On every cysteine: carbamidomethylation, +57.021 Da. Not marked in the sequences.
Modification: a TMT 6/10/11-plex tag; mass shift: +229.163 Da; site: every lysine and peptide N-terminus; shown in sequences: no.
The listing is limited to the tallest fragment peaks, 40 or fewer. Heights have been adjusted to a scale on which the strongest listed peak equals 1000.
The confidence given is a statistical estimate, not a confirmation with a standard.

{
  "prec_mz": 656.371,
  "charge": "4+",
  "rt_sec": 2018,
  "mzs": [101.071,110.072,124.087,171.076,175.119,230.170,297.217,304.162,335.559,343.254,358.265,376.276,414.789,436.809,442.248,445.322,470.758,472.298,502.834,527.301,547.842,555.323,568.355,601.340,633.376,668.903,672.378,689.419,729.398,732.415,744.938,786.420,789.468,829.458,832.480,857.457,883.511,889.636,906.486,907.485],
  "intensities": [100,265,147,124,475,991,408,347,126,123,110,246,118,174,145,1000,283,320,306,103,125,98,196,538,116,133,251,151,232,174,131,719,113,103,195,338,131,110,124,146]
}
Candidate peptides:
* LEEAGGATSAQVEM[+15.9949]NKKR | very high
Mods: oxidation on M14; Calculated mass: 2621.4415 Da; Protein match: Myosin-8 (Myh8, P13542); Residues: 1153-1170; Taxon: Mus musculus; Measured neutral mass: 2621.455 Da; Residues whose order the peaks leave open: T8-S9, A10-N15
Identified fragments:
101.071	imm Q
175.119	y1
230.170	tag ion
297.217	y3+++
343.254	b1
436.809	y3-NH3++
445.322	y3++
472.298	b2
601.340	b3
672.378	b4
729.398	b5
744.938	y8-H2O++
786.420	b6
789.468	y9++
829.458	a7
857.457	b7
883.511	y11++
889.636	y3

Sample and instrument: Sample source (organism): Mus musculus. Recorded for this sample: strain: C57BL/6 background; material: tibialis anterior muscle; health: mixed: healthy and Duchenne muscular dystrophy models; time: 16 weeks of age; multiplexed genotypes: wild type, mdx, mdx52 (3 mice each); fraction: IEF fraction 70. Protein cleavage by trypsin. Acquisition details: instrument Q Exactive, fragmentation HCD.